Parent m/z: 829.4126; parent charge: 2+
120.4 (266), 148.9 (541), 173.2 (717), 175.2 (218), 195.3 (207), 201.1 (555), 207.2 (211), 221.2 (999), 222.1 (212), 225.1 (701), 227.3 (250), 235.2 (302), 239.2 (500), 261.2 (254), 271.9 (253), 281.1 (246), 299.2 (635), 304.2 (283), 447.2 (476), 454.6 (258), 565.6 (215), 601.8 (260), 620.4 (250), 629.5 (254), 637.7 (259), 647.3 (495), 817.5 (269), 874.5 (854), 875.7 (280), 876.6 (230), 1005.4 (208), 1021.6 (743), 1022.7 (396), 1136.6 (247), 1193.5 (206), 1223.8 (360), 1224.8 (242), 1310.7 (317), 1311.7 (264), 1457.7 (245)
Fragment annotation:
175.2  y1+
447.2  y4+
647.3  y6+
817.5  y8+
874.5  y9+
1021.6  y10+
1136.6  y11+
1223.8  y12+
1310.7  y13+
1457.7  y14+
201.1  b2+
629.5  y6-H2O+
1193.5  b12-H2O+
173.2  a2+
120.4  Imm-F
875.7  y9+ M+1
1022.7  y10+ M+1
1224.8  y12+ M+1
1311.7  y13+ M+1
Best hit: SIFSSDFGGLTVTGNR [0.99]
Elemental formula: C72H112N20O25; Monoisotopic mass: 1656.8107 Da; Backbone bonds with an ion: 10 of 15; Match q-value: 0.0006; Neutral mass: 1656.811 Da; Order taken from the database: S1-I2, G9-L10, T11-V12, T13-N15

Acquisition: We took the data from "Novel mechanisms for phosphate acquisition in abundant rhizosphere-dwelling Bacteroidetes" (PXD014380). Origin (species): Flavobacterium sp. 316. Recorded for this sample: strain: DSM2064 (UW101); treatment: phosphate deplete; dose: 50 µM KH2PO4; medium: Minimal A medium with glucose. Peptides were produced with trypsin as the protease. Mass spectrometer: Orbitrap Fusion ETD. The fragment scans are low resolution (about ±0.5 m/z).